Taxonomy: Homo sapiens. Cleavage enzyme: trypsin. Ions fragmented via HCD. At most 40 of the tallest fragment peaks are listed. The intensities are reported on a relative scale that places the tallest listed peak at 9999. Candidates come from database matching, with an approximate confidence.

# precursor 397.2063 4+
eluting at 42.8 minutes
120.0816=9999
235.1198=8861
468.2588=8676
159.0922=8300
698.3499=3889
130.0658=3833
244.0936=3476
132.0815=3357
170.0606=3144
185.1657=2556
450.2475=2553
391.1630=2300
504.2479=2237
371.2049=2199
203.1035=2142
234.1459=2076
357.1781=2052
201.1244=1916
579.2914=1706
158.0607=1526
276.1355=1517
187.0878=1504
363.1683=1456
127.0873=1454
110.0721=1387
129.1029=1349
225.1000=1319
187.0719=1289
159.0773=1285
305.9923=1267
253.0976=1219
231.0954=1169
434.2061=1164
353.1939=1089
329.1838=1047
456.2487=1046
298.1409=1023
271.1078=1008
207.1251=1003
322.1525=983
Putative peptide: LVDAGFVWTEPHSK [highly likely, 90%]
Molecular formula: C74H108N18O21
Protein: 60S ribosomal export protein NMD3 (NMD3, Q96D46)
Residues: 95-108
Organism: Homo sapiens
Neutral mass: 1584.796 Da
Residues whose order the peaks leave open: L1-G5, F6-W8, T9-E10, S13-K14
Fragment assignments: 234.1459: y2 | 371.2049: y3 | 468.2588: y4 | 698.3499: y6 | 456.2487: b5 | 129.1029: y1-H2O | 353.1939: y3-H2O | 450.2475: y4-H2O | 579.2914: y5-H2O | 434.2061: y7-NH3^2 | 185.1657: a2 | 159.0773: internal DA-CO | 187.0719: internal DA | 207.1251: internal PH-CO | 225.1000: internal HS | 235.1198: internal PH | 244.0936: internal DAG | 276.1355: internal AGF | 322.1525: internal PHS | 391.1630: internal DAGF | 110.0721: imm(H) | 120.0816: imm(F) | 159.0922: imm(W)